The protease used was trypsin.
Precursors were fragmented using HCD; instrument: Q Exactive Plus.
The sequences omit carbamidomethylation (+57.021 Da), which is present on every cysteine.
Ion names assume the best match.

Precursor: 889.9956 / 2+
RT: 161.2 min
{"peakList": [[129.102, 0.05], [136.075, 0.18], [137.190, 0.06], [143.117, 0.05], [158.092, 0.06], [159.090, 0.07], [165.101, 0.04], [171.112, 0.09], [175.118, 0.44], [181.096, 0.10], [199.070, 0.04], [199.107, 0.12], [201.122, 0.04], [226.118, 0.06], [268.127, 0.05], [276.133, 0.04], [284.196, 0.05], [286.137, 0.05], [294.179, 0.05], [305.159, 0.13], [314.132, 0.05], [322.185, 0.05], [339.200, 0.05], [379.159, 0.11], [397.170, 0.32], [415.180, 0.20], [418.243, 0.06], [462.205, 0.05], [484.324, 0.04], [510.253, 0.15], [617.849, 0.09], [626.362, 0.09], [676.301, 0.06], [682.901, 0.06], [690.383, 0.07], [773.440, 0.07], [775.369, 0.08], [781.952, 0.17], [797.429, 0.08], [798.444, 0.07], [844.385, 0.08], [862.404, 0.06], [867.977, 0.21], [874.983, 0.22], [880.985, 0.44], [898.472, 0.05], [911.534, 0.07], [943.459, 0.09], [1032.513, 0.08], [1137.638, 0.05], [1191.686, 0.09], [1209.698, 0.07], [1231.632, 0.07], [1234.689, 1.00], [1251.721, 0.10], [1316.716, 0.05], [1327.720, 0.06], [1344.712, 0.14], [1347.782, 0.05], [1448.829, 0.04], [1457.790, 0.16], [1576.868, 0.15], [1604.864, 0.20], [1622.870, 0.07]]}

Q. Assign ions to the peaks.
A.
* 175.118 = y1 +R
* 322.185 = y2 +F
* 798.444 = y6
* 911.534 = y7 +L
* 1251.721 = y10 +PSR
* 626.362 = y10(2+)
* 682.901 = y11(2+) +I
* 781.952 = y13(2+) +PT
* 314.132 = b3 +[Acetyl]-SSP
* 415.180 = b4 +T
* 1231.632 = b11
* 1344.712 = b12 +L
* 1457.790 = b13 +L
* 1604.864 = b14 +F
* 158.092 = y1-NH3
* 305.159 = y2-NH3
* 418.243 = y3-NH3
* 1137.638 = y9-NH3
* 1234.689 = y10-NH3
* 617.849 = y10-NH3(2+)
* 1347.782 = y11-NH3
* 1448.829 = y12-NH3
* 773.440 = y13-NH3(2+)
* 199.070 = b2-H2O
* 397.170 = b4-H2O
* 510.253 = b5-H2O
* 286.137 = a3
* 1316.716 = a12
* 1576.868 = a14
* 880.985 = parent-H2O(2+)
* 171.112 = internal PT-CO
* 181.096 = internal PT-H2O
* 199.107 = internal PT
* 201.122 = internal SL
* 136.075 = Imm-Y

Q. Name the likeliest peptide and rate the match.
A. [Acetyl]-SSPTIPSRLYSLLFR (near certain)

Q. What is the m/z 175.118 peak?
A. What appears at m/z 175.118 is y1, namely the last residue (R), charge 1+.

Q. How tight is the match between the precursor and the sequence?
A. theoretical_mz=889.9936; error=+2.2 ppm.